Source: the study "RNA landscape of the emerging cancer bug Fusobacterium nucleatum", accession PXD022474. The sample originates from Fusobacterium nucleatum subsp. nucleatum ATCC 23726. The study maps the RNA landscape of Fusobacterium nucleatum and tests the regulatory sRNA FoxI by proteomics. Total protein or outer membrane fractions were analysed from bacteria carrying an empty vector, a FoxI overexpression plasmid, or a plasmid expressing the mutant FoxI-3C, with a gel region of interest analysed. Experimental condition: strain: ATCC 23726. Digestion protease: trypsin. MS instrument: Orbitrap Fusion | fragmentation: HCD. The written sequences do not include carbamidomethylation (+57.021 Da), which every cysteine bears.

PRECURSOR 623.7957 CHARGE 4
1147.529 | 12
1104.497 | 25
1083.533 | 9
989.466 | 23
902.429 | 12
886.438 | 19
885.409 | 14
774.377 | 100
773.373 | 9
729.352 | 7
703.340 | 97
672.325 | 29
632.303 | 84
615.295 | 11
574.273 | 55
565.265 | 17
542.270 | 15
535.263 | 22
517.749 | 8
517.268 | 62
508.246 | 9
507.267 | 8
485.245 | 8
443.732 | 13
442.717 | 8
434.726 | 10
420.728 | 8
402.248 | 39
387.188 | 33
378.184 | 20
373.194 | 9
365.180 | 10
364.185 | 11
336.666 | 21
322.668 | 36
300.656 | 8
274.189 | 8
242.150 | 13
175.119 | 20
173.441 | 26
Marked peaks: 175.12: y1, 274.19: y2, 402.25: y3, 632.30: y5, 703.34: y6, 774.38: y7, 902.43: y8, 989.47: y9, 1104.50: y10, 535.26: b4, 672.33: b5, 336.67: b5^2, 773.37: b6, 387.19: b6^2, 443.73: b7^2, 1147.53: b9, 574.27: b9^2, 885.41: y8-NH3, 442.72: y8-H2O^2, 378.18: b6-H2O^2, 434.73: b7-H2O^2, 508.25: b8-H2O^2, 1083.53: b9-CH4SO, 565.27: b9-H2O^2, 507.27: a4, 242.15: internal-P[+15.9949]K
Candidates, best first:
  TRNYHTLM[+15.9949]NP[+15.9949]KDSQAADDQVR	70%